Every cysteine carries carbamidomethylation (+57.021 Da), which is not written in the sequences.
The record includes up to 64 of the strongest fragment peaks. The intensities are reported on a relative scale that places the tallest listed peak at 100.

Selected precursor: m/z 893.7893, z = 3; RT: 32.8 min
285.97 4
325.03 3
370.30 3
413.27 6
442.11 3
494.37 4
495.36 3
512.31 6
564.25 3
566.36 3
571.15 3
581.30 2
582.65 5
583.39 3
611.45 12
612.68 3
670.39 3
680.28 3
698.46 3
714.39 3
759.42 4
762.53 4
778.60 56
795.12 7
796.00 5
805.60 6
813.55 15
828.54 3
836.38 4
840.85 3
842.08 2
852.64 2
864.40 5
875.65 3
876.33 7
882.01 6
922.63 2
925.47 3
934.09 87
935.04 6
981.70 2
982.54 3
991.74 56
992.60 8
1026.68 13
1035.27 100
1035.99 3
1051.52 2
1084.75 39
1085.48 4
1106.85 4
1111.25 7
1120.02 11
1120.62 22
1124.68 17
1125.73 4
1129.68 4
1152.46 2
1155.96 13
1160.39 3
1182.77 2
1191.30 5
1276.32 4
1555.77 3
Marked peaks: 762.53: y7 | 875.65: y8 | 1555.77: y16 | 778.60: y16++ | 934.09: y19++ | 991.74: y20++ | 1035.27: y21++ | 1084.75: y22++ | 1120.02: y23++ | 1155.96: y24++ | 1191.30: y25++ | 370.30: b5 | 512.31: b7 | 698.46: b9 | 813.55: b10 | 1124.68: b13 | 494.37: b7-H2O | 611.45: b8 or b14++ | 1125.73: b13 M+1
Peptide: GVAAAAAVSDPTLPPGGEGSVIGNSDNKK - 90%
Formula: C113H187N33O42 | Precursor error: -1.9 ppm | Explained intensity: 69% | Bonds covered: 10 of 28 | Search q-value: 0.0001 | Taxon: Trypanosoma brucei | Precursor neutral mass: 2678.346 Da

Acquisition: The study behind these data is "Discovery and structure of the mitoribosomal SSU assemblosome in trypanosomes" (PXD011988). organism=Trypanosoma brucei brucei TREU927. Recorded for this sample: strain: TREU927; material: affinity-purified mitoribosomal small subunit assembly intermediate. The digest was prepared with trypsin. The experiment used LTQ Orbitrap Elite as its mass spectrometer. Expect fragment mass errors of up to 0.5 m/z.